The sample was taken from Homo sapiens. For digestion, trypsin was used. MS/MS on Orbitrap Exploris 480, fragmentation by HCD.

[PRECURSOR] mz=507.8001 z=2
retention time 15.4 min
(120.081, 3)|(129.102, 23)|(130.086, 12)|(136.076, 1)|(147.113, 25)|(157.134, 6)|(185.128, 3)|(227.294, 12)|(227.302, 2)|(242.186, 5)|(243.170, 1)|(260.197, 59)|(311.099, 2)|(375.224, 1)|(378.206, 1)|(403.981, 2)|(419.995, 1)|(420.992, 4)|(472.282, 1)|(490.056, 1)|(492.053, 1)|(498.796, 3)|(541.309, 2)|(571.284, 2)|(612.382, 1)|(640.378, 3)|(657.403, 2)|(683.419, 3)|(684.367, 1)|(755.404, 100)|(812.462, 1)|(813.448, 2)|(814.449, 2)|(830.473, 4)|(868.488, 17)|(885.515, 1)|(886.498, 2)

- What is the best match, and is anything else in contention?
  * ALAREVDLK, probability 99%

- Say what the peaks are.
  147.113 y1
260.197 y2
375.224 y3
830.473 y7
472.282 y8++
185.128 b2
541.309 b5
640.378 b6
755.404 b7
378.206 b7++
868.488 b8
129.102 y1-H2O
130.086 y1-NH3
242.186 y2-H2O
243.170 y2-NH3
812.462 y7-H2O
813.448 y7-NH3
157.134 a2
612.382 a6
498.796 precursor-H2O++

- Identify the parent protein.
  Fibrinogen alpha chain (FGA, P02671), residues 187 to 195.

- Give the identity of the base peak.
  The peak at m/z 755.404 is the ion b7, which here means the first 7 residues (ALAREVD), charge 1+.

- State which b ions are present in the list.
  b2, b5, b6, b7 and b8.